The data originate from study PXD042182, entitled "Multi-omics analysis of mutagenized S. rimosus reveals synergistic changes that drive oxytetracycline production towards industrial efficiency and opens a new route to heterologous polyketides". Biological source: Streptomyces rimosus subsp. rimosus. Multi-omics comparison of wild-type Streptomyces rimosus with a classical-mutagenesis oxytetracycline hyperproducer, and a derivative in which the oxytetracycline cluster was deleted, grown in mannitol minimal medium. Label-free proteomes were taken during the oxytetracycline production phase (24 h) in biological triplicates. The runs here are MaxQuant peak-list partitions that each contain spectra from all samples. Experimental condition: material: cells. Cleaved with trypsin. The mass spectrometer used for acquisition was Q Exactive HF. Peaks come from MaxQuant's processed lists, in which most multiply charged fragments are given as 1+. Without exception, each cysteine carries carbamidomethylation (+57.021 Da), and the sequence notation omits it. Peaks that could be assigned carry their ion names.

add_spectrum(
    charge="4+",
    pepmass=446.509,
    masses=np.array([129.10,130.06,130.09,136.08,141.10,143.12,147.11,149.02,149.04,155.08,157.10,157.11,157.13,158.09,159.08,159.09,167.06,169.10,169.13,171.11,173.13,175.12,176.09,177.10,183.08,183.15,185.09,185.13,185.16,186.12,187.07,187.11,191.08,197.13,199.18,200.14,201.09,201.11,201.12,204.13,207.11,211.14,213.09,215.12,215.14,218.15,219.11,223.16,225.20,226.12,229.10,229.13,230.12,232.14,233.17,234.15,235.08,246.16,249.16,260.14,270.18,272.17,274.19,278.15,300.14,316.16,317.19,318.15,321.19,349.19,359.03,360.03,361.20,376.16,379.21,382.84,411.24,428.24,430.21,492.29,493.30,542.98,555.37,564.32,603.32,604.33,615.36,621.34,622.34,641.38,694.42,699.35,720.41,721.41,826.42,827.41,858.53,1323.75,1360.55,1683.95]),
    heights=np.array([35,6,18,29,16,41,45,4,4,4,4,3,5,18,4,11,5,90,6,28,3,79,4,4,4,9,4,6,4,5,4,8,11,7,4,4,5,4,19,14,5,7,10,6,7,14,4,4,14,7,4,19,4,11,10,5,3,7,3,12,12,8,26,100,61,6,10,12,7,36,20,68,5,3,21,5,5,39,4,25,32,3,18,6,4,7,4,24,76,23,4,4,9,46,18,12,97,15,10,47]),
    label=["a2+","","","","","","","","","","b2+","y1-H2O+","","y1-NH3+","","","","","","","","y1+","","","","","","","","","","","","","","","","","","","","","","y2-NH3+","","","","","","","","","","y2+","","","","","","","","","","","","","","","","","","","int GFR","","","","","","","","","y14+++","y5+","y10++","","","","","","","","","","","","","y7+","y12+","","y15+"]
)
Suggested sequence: VGFRPVGPDFRPLLGR
Assignment confidence: 0.99
Next best: nothing close
Molecular formula: C83H131N25O19
Source protein: Hydrogen cyanide synthase subunit HcnC (hcnC1, A0ABY3YVF1)
Residues: 305-320
Species: Streptomyces rimosus
Observed mass: 1782.007 Da
Order not shown by the fragments: F3-R4, P5-V6, G7-D9, F10-R11, P12-L14